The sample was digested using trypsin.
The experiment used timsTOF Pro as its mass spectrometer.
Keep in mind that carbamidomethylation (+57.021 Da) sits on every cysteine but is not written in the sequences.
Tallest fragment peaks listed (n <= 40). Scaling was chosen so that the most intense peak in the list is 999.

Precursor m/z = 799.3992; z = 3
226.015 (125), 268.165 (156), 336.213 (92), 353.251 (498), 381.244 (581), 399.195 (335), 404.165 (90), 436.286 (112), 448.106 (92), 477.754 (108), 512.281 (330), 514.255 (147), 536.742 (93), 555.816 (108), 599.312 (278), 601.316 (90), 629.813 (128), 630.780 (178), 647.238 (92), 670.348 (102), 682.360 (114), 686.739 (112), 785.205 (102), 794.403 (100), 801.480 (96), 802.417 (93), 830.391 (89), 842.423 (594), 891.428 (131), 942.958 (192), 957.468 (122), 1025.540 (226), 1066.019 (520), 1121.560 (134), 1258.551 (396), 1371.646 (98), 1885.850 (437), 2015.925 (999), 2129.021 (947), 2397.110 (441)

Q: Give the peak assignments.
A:
b3	268.17
a4	353.25
b4	381.24
y3	399.20
b5	512.28
y10^2+	536.74
b6	599.31
y6	670.35
y8	842.42
y18^2+	942.96
y9	957.47
b10	1025.54
y21^2+	1121.56
y12	1258.55
y13	1371.65
y19	2015.93
y20	2129.02

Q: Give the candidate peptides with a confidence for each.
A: GPILMSQQVAIADDDTAASLHDK (confident)

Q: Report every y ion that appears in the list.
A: y3, y6, y8, y9, y10, y12, y13, y18, y19, y20 and y21.

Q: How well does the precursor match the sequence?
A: m/z (calc) = 799.3969; error = +2.8 ppm.

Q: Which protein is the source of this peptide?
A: Methionyl-tRNA formyltransferase (fmt, B8GYF1), residues 145 to 167.